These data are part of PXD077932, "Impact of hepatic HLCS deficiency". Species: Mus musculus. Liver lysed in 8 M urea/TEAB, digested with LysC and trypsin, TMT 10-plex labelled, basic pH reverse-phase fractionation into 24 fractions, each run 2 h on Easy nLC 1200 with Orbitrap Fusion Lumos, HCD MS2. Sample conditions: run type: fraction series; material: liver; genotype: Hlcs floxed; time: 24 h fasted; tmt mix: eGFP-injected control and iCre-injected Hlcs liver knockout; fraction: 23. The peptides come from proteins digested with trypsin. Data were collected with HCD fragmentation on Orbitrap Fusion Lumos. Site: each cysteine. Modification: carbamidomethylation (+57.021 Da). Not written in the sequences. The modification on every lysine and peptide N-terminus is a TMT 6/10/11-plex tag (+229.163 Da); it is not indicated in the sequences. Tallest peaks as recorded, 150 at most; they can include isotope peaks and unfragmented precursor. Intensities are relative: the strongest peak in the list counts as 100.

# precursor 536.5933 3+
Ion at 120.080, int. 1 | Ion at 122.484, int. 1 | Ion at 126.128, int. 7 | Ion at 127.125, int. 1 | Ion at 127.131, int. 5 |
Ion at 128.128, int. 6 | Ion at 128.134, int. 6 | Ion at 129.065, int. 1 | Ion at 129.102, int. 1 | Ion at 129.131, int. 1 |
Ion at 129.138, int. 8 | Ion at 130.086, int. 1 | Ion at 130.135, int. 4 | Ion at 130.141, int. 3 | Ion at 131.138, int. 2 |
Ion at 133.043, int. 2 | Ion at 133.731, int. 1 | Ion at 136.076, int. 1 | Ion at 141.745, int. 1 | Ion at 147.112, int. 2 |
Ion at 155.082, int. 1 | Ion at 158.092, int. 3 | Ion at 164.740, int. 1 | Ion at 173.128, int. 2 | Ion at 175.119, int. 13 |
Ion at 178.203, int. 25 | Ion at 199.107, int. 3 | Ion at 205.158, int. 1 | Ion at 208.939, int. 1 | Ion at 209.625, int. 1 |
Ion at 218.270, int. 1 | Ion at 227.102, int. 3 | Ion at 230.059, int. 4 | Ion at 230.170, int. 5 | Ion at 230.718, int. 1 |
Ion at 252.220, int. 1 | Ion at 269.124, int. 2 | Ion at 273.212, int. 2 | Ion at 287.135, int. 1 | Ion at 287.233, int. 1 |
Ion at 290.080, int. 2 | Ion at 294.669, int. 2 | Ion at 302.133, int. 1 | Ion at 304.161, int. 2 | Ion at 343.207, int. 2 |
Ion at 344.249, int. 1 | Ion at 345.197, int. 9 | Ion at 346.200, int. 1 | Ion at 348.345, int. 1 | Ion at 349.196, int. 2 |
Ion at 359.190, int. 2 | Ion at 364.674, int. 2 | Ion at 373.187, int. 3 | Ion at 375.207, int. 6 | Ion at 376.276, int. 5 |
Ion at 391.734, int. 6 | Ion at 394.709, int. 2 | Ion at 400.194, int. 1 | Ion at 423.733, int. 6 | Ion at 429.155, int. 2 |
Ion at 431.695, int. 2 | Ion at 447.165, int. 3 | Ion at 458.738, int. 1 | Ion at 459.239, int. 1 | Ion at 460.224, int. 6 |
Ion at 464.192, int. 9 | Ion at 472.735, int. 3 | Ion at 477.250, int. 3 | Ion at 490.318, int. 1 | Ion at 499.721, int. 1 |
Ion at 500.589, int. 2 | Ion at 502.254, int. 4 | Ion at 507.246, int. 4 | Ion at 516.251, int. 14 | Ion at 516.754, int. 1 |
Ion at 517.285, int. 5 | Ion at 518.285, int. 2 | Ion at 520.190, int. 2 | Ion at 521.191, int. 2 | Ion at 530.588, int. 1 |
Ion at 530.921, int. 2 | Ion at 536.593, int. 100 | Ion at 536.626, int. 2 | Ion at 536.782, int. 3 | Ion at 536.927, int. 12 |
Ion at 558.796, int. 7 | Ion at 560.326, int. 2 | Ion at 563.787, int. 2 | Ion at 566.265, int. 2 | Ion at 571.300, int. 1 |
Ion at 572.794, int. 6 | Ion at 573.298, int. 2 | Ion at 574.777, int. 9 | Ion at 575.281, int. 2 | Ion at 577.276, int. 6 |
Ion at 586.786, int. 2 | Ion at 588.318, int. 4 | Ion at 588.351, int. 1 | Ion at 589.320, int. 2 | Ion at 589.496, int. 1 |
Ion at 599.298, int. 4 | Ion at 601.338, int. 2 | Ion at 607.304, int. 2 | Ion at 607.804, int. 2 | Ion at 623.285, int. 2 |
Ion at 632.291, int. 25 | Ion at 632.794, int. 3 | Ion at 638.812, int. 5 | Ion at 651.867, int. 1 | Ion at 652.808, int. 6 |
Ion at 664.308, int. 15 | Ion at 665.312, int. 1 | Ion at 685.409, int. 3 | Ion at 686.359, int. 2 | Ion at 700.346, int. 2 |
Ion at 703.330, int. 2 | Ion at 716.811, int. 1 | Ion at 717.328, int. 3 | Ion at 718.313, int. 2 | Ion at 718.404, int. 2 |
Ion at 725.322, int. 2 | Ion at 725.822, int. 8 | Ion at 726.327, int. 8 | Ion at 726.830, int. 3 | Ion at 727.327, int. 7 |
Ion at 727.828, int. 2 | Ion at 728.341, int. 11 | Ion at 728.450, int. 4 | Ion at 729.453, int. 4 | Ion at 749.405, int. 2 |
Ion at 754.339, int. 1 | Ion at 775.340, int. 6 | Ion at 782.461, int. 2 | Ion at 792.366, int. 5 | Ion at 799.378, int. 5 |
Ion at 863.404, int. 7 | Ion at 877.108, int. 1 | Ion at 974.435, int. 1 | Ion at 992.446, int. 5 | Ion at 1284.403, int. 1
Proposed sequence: DDREAQSICER [secure]
Modified residues: only the fixed ones
Molecular formula: C60[13C]4H107N20[15N]O25S
Calculated monoisotopic mass: 1606.7572 Da
Measured neutral mass: 1606.758 Da
Stretches of unproven order: none
Annotation:
p+++ 536.593
y(10)++ 632.291
y(5) 664.308
b(7)++ 516.251
y(1) 175.119
p+++ isotope 536.927
b(4)-NH3 728.341
y(9)++ 574.777
b(1) 345.197
y(3) 464.192
tag reporter 129.138
tag reporter 126.128
y(7) 863.404
b(2) 460.224
tag reporter 128.134
b(8)++ 572.794
y(4) 577.276
y(6)-NH3 775.340
b(9)++ 652.808
tag reporter 128.128
cleaved tag 230.170
y(6) 792.366
tag reporter 127.131
y(8) 992.446
b(5)-NH3 799.378
tag reporter 130.135
b(3)-NH3 599.298
b(7)-H2O++ 507.246
tag reporter 130.141
b(6)++ 472.735
y(3)-NH3 447.165
b(4)++ 373.187
y(1)-NH3 158.092
y(10)++ isotope 632.794
b(10)++ 717.328
p-NH3+++ 530.921
y(9)-NH3++ 566.265
Imm-C(cam) 133.043
internal CE 290.080
b(4)-NH3++ 364.674
y(2) 304.161
y(9)++ isotope 575.281
tag reporter 131.138
b(8)++ isotope 573.298
y(10)-H2O++ 623.285
b(8)-H2O++ 563.787
y(5) isotope 665.312
p-H2O+++ 530.588
y(8)-H2O 974.435
tag reporter 129.131
y(2)-NH3 287.135
b(7)++ isotope 516.754
b(1) isotope 346.200
b(5)-NH3++ 400.194
tag reporter 127.125